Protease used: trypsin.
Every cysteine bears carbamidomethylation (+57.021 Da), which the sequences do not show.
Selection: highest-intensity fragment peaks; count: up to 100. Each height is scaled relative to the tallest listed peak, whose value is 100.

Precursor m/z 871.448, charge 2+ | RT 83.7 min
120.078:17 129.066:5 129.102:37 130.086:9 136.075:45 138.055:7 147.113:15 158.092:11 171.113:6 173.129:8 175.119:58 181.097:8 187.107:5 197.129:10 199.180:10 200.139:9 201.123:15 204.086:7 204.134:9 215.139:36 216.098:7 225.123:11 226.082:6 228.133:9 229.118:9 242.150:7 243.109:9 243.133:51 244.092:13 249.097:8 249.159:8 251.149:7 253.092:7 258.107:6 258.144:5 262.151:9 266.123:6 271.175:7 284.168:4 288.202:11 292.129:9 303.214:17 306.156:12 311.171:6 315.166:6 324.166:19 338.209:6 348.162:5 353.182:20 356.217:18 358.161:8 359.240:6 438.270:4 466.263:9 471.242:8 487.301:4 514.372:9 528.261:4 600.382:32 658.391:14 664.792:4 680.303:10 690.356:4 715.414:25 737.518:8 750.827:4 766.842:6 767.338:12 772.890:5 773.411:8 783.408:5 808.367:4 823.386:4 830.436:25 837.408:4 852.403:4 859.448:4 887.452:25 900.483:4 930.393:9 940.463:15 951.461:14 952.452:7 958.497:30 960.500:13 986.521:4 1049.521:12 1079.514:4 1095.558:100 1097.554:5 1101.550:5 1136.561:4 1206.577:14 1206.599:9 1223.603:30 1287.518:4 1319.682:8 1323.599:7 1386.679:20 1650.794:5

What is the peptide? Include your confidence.
ELIYQHQDDLQAIR - 99%

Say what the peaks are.
- y1, 175.119
- y2, 288.202
- y3, 359.240
- y4, 487.301
- y5, 600.382
- y6, 715.414
- y7, 830.436
- y8, 958.497
- y9, 1095.558
- y10, 1223.603
- y11, 1386.679
- b2, 243.133
- b3, 356.217
- y1-NH3, 158.092
- y2-NH3, 271.175
- y8-NH3^2, 471.242
- y10-NH3, 1206.577
- b2-H2O, 225.123
- b3-H2O, 338.209
- a2, 215.139
- internal DL-CO, 201.123
- internal QD-CO, 216.098
- internal DL, 229.118
- internal LQ, 242.150
- internal QD, 244.092
- internal QH, 266.123
- internal YQ, 292.129
- imm(Y), 136.075

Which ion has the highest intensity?
m/z 1095.558, ion y9, the last 9 residues (HQDDLQAIR), charge 1+.

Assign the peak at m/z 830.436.
m/z 830.436 is assigned as y7, that is, the last 7 residues (DDLQAIR), charge 1+.

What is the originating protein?
SB domain-containing protein (A0A5K4FBD2), residues 280 to 293.